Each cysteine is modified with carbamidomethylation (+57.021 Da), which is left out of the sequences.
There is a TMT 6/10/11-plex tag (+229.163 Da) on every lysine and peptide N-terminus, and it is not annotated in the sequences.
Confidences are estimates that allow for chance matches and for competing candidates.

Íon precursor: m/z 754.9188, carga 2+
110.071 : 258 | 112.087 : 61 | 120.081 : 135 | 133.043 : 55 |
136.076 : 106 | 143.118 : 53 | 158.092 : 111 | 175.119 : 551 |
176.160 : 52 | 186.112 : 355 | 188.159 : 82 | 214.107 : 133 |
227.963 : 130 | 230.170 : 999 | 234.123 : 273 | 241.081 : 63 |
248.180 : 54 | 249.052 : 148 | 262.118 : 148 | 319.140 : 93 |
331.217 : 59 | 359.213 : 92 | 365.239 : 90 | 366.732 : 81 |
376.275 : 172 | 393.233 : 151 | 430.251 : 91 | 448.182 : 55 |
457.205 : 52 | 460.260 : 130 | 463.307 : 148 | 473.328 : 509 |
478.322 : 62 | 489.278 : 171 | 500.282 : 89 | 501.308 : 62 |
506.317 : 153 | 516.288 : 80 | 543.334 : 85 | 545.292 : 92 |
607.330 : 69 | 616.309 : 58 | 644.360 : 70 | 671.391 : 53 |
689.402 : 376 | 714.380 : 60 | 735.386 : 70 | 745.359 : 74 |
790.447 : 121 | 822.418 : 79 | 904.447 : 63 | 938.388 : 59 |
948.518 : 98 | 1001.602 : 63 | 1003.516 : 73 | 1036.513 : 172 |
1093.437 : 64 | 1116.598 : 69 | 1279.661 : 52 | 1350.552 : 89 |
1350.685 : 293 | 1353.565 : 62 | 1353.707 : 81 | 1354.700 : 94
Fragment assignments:
175.119,y1 +R
489.278,y4 +NTV
904.447,y9
1003.516,y10 +V
1116.598,y11 +I
393.233,b1 +Y
506.317,b2 +I
158.092,y1-NH3
365.239,a1
478.322,a2
112.087,imm(R-NH3)
136.076,imm(Y)
230.170,cleaved tag
Candidates, best first:
1. YIVSGGVDNTVR | 0.90
Mods: only the fixed ones
Explained intensity: 31%
Bond coverage: 5 of 11
Stretches of unproven order: S4-D8, N9-V11

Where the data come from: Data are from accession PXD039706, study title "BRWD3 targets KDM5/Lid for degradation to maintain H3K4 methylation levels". The sample material stems from Drosophila melanogaster. Sample details: material: embryos; time: 18-24 h after egg laying; extract: anti-HA immunoprecipitation; mixed conditions: BRWD3-HA IP and Oregon-R control IP, 3 replicates each. Enzyme: trypsin. Fragmentation by HCD; spectra measured on Orbitrap Fusion.